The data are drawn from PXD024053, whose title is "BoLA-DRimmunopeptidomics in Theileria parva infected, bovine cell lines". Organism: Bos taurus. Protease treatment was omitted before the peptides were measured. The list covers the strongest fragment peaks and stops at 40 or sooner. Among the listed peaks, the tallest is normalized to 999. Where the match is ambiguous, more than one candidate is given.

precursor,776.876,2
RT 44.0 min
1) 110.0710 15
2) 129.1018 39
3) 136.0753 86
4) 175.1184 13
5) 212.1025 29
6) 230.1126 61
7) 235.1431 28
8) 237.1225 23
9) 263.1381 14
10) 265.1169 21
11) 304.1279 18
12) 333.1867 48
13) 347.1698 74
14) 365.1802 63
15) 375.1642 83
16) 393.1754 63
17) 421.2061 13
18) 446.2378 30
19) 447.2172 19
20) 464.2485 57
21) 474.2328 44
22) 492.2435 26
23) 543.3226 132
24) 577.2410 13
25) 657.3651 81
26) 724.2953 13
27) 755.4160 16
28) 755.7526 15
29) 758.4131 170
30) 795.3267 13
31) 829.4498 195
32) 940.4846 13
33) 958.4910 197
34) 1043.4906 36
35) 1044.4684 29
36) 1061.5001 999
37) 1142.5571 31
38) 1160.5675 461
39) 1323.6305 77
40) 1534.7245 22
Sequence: AGTYVCEATNPIGTR
Chance of being right: 0.99
Not ruled out: nothing close
PTMs: none
Calculated mass: 1551.7351 Da
Explained intensity: 93%
Bond coverage: 10 of 14
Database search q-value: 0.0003
Order taken from the database: A1-T3, P11-I12, G13-T14
Fragment ions: 136.0753 [imm. Y], 175.1184 [y1], 212.1025 [b3-H2O], 230.1126 [b3], 235.1431 [YV-CO internal], 237.1225 [TY-CO internal], 263.1381 [YV internal], 265.1169 [TY internal], 333.1867 [y3], 365.1802 [a4], 375.1642 [b4-H2O], 393.1754 [b4], 421.2061 [GTYV internal], 464.2485 [a5], 474.2328 [b5-H2O], 492.2435 [b5], 543.3226 [y5], 577.2410 [b6-H2O], 657.3651 [y6], 724.2953 [b7], 758.4131 [y7], 795.3267 [b8], 829.4498 [y8], 940.4846 [y9-H2O], 958.4910 [y9], 1043.4906 [y10-H2O], 1044.4684 [y10-NH3], 1061.5001 [y10], 1142.5571 [y11-H2O], 1160.5675 [y11], 1323.6305 [y12]